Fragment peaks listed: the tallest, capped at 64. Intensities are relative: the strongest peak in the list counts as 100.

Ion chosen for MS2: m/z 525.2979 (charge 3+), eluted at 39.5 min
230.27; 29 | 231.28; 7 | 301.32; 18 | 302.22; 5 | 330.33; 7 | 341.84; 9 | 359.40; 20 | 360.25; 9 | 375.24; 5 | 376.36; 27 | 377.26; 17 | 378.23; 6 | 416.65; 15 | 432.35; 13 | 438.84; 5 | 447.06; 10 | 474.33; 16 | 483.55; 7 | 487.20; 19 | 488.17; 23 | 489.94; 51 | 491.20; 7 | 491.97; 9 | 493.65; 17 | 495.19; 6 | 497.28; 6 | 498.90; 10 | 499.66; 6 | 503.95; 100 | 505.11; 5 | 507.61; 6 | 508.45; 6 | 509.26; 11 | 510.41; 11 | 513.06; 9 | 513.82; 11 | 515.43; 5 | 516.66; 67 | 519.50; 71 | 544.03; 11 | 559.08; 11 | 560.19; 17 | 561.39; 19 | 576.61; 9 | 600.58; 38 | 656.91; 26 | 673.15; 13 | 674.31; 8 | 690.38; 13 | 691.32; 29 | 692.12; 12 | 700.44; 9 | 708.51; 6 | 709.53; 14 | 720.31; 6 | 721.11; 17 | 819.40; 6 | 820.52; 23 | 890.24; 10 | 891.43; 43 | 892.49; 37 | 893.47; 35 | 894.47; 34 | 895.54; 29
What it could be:
1. [TMT6plex]-RAQNC[Carbamidomethyl]NILLSR 0.95
PTMs: a TMT 6/10/11-plex tag on the N-terminus and carbamidomethylation on C5
Matched intensity: 20%
Taxon: Mus musculus
Measured neutral mass: 1572.872 Da
Fragment annotation: 519.50: prec-H2O+++, 600.58: b8++, 656.91: b9++, 488.17: y4, 487.20: b6++, 301.32: y5++, 544.03: b7++, 700.44: b10++, 495.19: y8++, 375.24: y3

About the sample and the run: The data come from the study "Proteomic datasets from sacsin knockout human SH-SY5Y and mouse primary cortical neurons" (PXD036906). The sample was obtained from Mus musculus. The peptides come from proteins digested with trypsin. Note that fragmentation was by CID. The fragment scans are low resolution (about ±0.5 m/z).